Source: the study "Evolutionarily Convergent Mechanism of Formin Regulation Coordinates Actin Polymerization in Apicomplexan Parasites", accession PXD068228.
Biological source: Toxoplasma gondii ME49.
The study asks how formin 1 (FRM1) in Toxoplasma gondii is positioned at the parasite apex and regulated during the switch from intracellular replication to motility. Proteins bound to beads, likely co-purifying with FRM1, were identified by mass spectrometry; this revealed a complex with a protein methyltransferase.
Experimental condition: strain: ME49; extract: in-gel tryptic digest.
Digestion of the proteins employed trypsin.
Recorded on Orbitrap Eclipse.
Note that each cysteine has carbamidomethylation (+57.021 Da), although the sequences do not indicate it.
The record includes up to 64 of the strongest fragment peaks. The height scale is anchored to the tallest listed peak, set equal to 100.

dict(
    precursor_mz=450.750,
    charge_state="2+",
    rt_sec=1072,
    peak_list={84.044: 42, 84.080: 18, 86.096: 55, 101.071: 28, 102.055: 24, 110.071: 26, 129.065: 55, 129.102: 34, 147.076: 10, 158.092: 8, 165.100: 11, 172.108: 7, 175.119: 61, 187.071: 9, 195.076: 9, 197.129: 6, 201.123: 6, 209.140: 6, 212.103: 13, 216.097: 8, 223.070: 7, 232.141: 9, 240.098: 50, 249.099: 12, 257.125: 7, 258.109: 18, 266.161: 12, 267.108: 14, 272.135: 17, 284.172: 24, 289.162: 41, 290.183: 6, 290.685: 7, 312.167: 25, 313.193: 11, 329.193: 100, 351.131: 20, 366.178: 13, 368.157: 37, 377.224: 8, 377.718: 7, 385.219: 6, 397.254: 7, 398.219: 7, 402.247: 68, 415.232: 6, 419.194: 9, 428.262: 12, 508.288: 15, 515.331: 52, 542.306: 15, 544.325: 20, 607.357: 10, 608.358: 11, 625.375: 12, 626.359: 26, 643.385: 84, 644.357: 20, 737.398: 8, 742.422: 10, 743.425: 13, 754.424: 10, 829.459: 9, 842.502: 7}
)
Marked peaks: 175.119 y(1); 289.162 y(2); 402.247 y(3); 515.331 y(4); 643.385 y(5); 258.109 b(2); 158.092 y(1)-NH3; 272.135 y(2)-NH3; 385.219 y(3)-NH3; 626.359 y(5)-NH3; 754.424 y(6)-NH3; 377.718 y(6)-NH3^2; 240.098 b(2)-H2O; 368.157 b(3)-H2O; 102.055 a(1); 257.125 int QQ; 84.044 E-H2O immonium; 86.096 L/I immonium; 101.071 Q immonium
Peptide candidates: {"EQQLLNR": 0.99}
PTMs: none; Explained intensity: 49%; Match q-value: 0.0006; Measured neutral mass: 899.485 Da; Stretches of unproven order: E1-Q2
Probable co-eluting peptide: LKEHVVTNVPGR, charge 3, m/z 450.26; its peaks: 232.141 y(2); 329.193 y(3); 428.262 y(4); 508.288 b(4); 542.306 y(5); 607.357 b(5); 742.422 y(7)